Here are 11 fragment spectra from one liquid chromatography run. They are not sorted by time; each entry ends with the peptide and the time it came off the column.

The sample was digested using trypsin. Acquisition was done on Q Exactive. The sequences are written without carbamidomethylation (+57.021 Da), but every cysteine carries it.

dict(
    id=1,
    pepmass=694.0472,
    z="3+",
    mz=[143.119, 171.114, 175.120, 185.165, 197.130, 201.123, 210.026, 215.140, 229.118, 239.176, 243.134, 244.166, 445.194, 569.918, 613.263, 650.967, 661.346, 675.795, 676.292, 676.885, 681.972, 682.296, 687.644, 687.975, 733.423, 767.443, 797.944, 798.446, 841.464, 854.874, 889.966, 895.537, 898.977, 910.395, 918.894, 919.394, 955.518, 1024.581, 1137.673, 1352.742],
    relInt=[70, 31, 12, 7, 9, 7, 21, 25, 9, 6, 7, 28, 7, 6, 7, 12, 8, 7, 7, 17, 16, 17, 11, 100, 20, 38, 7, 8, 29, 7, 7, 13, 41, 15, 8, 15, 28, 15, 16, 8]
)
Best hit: GILDSELSQIEKPAGIANPK
Estimated confidence: confident
Alternatives: none close
Fragment assignments: 143.119: a2, 898.977: y17²⁺, 767.443: y8, 171.114: b2, 841.464: y16²⁺, 955.518: y18²⁺, 244.166: y2, 215.140: internal EL-CO, 733.423: y14²⁺, 676.885: y13²⁺, 1137.673: y11, 1024.581: y10, 895.537: y9, 229.118: internal LD, 1352.742: y13, 798.446: y15²⁺ isotope, 243.134: internal EL, 445.194: internal LDSE, 797.944: y15²⁺, 889.966: y17-H2O²⁺, 201.123: internal LS
Eluted at 111.9 min

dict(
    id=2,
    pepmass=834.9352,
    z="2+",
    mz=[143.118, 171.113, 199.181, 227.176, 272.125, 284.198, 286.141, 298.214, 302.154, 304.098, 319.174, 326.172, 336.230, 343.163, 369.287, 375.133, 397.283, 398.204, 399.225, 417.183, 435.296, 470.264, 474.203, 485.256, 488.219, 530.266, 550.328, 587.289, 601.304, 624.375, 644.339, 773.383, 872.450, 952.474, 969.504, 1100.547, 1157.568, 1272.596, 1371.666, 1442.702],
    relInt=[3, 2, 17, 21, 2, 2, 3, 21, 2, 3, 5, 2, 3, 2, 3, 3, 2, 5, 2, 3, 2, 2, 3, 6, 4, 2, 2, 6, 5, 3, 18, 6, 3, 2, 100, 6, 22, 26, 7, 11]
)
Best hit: LIAVDGMPVEPVEGSR
Estimated confidence: confident
Alternatives: none close
Fragment assignments: 969.504: y9, 1272.596: y12, 1157.568: y11, 227.176: b2, 298.214: b3, 644.339: y6, 199.181: a2, 1442.702: y14, 1371.666: y13, 485.256: y9²⁺, 773.383: y7, 1100.547: y10, 319.174: y3, 369.287: a4, 872.450: y8, 304.098: internal DGM, 286.141: internal AVD, 143.118: internal AV-CO, 326.172: internal PVE, 399.225: internal IAVD, 272.125: internal VDG, 171.113: internal AV, 397.283: b4, 343.163: internal AVDG, 284.198: internal IAV, 952.474: y9-NH3
Eluted at 93.8 min

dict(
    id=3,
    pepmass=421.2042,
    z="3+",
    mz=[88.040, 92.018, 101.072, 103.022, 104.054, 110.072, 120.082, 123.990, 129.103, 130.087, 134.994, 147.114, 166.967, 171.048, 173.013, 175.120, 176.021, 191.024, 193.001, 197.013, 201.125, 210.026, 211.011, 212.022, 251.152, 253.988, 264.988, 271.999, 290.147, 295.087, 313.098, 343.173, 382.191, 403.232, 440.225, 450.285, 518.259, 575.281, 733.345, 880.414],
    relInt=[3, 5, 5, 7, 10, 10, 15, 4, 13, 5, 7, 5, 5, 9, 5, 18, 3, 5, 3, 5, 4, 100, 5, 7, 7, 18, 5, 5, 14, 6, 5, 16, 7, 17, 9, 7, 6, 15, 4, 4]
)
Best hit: MLHFSAGDIDR
Estimated confidence: confident
Alternatives: none close
Fragment assignments: 175.120: y1, 403.232: y3, 120.082: immonium F, 575.281: y5, 290.147: y2, 104.054: immonium M, 110.072: immonium H, 382.191: b3, 518.259: y4, 733.345: y7, 880.414: y8, 88.040: immonium D
Eluted at 84.5 min

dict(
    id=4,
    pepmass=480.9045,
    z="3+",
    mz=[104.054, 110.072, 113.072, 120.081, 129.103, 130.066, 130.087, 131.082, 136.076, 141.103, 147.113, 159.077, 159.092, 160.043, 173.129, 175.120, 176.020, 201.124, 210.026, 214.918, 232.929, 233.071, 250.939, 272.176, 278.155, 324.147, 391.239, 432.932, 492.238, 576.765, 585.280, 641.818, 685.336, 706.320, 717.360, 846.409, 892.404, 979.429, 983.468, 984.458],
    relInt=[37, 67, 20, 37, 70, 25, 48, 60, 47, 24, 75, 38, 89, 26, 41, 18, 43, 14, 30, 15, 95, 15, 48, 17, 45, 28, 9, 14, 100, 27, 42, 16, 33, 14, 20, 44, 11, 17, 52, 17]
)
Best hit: ASLWHEYYLMK
Estimated confidence: confident
Alternatives: none close
Fragment assignments: 492.238: y7²⁺, 159.092: immonium W, 147.113: y1, 129.103: y1-H2O, 110.072: immonium H, 131.082: a2, 983.468: y7, 130.087: y1-NH3, 136.076: immonium Y, 278.155: y2, 846.409: y6, 585.280: y8²⁺, 173.129: internal SL-CO, 159.077: b2, 104.054: immonium M, 685.336: y10²⁺, 324.147: internal WH, 576.765: y8-NH3²⁺, 717.360: y5, 641.818: y9²⁺, 201.124: internal SL, 391.239: y3
Eluted at 114.7 min

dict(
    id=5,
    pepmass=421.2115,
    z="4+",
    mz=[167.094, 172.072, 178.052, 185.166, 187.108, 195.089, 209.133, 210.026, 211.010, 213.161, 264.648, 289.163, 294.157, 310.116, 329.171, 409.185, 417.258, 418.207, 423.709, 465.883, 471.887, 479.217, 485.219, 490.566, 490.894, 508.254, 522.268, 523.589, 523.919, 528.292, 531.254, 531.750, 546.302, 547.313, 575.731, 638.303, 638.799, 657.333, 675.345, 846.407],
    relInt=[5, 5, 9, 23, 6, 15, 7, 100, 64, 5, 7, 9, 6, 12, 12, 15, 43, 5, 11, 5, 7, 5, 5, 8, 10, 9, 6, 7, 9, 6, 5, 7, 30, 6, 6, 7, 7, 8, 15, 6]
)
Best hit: IVGHDVTNGNEEGGRK
Estimated confidence: confident
Alternatives: none close
Fragment assignments: 417.258: y4, 546.302: y5, 185.166: a2, 409.185: internal VGHD, 675.345: y6, 310.116: internal GHD, 329.171: y6-H2O²⁺, 423.709: y8²⁺, 523.919: y15³⁺ isotope, 490.566: y14³⁺, 657.333: y6-H2O, 264.648: y5-H2O²⁺, 638.799: y12²⁺ isotope, 523.589: y15³⁺, 638.303: y12²⁺, 209.133: y4²⁺, 522.268: b5, 294.157: internal VGH, 528.292: y5-H2O, 846.407: y8, 531.254: y10²⁺, 213.161: b2
Eluted at 47.0 min

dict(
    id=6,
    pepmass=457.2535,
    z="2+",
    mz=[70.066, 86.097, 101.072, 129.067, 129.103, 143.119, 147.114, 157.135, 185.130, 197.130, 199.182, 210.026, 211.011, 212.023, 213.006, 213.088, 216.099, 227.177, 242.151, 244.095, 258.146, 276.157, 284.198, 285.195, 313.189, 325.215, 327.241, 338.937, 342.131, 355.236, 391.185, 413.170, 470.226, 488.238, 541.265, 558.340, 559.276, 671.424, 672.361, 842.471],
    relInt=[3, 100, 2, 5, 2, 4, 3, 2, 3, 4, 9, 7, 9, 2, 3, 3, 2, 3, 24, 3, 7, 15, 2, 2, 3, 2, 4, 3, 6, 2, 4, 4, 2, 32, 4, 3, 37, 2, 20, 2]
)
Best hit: AGLIAPDEK
Estimated confidence: confident
Alternatives: none close
Fragment assignments: 86.097: immonium L/I, 559.276: y5, 488.238: y4, 242.151: b3, 672.361: y6, 276.157: y2, 199.182: internal LI-CO, 258.146: y2-H2O, 342.131: internal PDE, 129.067: b2, 391.185: y3, 413.170: internal APDE, 327.241: a4, 541.265: y5-H2O, 147.114: y1, 227.177: internal LI, 70.066: immonium P, 213.088: internal PD, 185.130: internal IA, 842.471: y8, 470.226: y4-H2O, 157.135: internal IA-CO, 101.072: a2, 355.236: b4, 129.103: y1-H2O, 284.198: internal GLI
Eluted at 43.9 min

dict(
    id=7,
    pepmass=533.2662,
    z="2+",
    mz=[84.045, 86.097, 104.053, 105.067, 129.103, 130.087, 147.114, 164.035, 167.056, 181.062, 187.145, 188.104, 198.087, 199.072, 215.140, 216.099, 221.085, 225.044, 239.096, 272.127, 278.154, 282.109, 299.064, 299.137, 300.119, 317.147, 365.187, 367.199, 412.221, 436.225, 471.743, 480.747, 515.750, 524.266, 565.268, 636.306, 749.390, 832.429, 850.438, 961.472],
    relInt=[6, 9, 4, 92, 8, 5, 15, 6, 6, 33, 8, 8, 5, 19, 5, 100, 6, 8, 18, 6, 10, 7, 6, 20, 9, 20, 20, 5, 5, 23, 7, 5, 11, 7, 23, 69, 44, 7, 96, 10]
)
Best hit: SQTLAEASMK
Estimated confidence: confident
Alternatives: none close
Fragment assignments: 216.099: b2, 850.438: y8, 636.306: y6, 749.390: y7, 565.268: y5, 436.225: y4, 365.187: y3, 299.137: b3-H2O, 317.147: b3, 199.072: b2-NH3, 147.114: y1, 278.154: y2, 961.472: y9-NH3, 86.097: immonium L/I, 300.119: b3-NH3, 187.145: internal TL-CO, 129.103: y1-H2O, 188.104: a2, 832.429: y8-H2O, 524.266: precursor-H2O²⁺, 84.045: immonium E-H2O, 272.127: internal AEA, 130.087: y1-NH3, 215.140: internal TL, 198.087: b2-H2O, 412.221: b4-H2O, 480.747: y9-H2O²⁺, 104.053: immonium M
Eluted at 38.4 min

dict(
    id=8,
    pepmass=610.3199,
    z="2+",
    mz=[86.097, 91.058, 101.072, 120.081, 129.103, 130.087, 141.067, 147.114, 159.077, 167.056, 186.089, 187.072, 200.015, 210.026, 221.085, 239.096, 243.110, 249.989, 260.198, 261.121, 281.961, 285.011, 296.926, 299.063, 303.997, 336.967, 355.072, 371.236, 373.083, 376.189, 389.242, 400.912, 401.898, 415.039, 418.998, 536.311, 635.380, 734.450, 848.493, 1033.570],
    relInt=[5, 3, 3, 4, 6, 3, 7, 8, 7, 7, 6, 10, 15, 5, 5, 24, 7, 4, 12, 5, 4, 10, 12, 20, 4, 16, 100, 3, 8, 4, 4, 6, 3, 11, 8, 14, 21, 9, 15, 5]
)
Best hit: ADGQNVVFELK
Estimated confidence: confident
Alternatives: none close
Fragment assignments: 635.380: y5, 848.493: y7, 536.311: y4, 260.198: y2, 187.072: b2, 734.450: y6, 147.114: y1, 159.077: a2, 129.103: y1-H2O, 86.097: immonium L/I, 1033.570: y9, 389.242: y3, 120.081: immonium F, 376.189: internal VFE, 130.087: y1-NH3, 101.072: immonium Q, 371.236: y3-H2O
Eluted at 80.9 min

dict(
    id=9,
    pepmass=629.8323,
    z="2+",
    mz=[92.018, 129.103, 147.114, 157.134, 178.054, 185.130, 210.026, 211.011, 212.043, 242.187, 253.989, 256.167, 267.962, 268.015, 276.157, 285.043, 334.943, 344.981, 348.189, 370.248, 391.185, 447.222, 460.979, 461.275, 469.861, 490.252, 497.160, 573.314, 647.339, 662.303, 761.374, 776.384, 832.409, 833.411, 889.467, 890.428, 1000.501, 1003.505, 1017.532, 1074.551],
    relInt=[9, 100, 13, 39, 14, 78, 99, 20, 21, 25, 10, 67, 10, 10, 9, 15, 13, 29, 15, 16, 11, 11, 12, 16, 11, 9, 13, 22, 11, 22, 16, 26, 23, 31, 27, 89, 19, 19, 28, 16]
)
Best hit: LAALGGSEINDAK
Estimated confidence: probable
Alternatives: none close
Fragment assignments: 129.103: y1-H2O, 890.428: y9, 185.130: b2, 256.167: b3, 157.134: a2, 833.411: y8, 776.384: y7, 1003.505: y10, 1074.551: y11, 147.114: y1, 447.222: y4
Eluted at 59.5 min

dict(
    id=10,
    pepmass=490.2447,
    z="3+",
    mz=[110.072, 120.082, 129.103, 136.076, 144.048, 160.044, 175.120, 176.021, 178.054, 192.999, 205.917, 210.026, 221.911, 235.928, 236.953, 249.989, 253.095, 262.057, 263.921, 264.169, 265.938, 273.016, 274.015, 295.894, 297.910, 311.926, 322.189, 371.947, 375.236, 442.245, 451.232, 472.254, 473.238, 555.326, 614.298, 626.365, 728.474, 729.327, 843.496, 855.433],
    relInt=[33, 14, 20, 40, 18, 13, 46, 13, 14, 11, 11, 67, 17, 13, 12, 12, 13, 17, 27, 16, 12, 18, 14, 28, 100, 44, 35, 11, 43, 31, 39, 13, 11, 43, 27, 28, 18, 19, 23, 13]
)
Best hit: VRGELANDYEFR
Estimated confidence: confident
Alternatives: none close
Fragment assignments: 175.120: y1, 555.326: b5, 136.076: immonium Y, 451.232: y3, 322.189: y2, 442.245: b4, 626.365: b6, 614.298: y4, 729.327: y5, 120.082: immonium F, 855.433: b8
Eluted at 78.0 min

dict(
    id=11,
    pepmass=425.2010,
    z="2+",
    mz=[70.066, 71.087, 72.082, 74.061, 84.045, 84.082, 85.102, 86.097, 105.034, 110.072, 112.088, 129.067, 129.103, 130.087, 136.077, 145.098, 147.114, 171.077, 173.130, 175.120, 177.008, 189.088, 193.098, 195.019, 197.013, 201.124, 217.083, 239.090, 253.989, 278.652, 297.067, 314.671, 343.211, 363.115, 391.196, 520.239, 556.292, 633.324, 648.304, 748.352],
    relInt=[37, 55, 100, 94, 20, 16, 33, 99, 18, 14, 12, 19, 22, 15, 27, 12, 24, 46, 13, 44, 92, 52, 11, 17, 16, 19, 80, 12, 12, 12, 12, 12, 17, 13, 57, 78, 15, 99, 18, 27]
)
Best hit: TDLESER
Estimated confidence: confident
Alternatives: none close
Fragment assignments: 86.097: immonium L/I, 633.324: y5, 74.061: a1, 217.083: b2, 520.239: y4, 391.196: y3, 189.088: a2, 175.120: y1, 748.352: y6, 84.045: immonium E-H2O, 112.088: immonium R-NH3
Eluted at 26.2 min